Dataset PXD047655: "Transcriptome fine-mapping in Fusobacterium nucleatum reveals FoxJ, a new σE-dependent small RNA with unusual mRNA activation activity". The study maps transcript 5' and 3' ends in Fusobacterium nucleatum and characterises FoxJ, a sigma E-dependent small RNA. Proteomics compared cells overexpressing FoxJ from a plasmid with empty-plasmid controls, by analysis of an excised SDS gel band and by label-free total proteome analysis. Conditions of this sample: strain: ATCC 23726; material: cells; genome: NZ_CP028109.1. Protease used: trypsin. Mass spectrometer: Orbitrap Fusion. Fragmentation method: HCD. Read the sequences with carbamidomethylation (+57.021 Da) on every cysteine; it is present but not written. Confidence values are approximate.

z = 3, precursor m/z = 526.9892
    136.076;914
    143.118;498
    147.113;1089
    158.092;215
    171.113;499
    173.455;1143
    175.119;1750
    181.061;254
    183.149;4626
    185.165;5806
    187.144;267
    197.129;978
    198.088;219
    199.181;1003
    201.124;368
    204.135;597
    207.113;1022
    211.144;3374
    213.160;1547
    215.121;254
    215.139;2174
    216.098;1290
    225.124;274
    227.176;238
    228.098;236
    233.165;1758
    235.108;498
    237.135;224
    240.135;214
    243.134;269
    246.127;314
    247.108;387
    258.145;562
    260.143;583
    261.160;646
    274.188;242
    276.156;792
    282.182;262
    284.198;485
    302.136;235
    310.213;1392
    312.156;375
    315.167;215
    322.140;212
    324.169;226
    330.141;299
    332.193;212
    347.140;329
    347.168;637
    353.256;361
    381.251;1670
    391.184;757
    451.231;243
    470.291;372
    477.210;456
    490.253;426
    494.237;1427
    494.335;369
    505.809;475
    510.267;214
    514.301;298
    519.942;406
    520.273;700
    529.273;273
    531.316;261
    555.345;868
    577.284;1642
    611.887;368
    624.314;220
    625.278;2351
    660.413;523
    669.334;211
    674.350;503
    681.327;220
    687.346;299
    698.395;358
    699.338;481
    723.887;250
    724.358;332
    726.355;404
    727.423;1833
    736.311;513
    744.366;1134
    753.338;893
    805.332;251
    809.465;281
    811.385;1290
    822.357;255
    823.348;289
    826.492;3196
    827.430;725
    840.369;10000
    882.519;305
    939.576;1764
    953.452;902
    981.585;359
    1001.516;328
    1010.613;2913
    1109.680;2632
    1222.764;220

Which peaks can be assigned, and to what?
y1: 147.113
y2: 204.135
b2: 260.143
int IVA: 284.198
int PIV: 310.213
int PIVA: 381.251
y9^2: 470.291
int PIVAI: 494.335
y10^2: 505.809
y5: 514.301
y11^2: 555.345
y12^2: 611.887
y13^2: 660.413
y7: 727.423
y8-NH3: 809.465
y8: 826.492
y9: 939.576
y10: 1010.613
y11: 1109.680
y12: 1222.764

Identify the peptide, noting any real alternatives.
MKPIVAIVGRPNVGK (very strong)
Likely interfering peptide: VISQMFGDR, charge 2, m/z 526.76; its peaks: y1 175.119, b2 213.160, y3 347.168, y4 494.237, y5 625.278, y6 753.338, y7 840.369, y8 953.452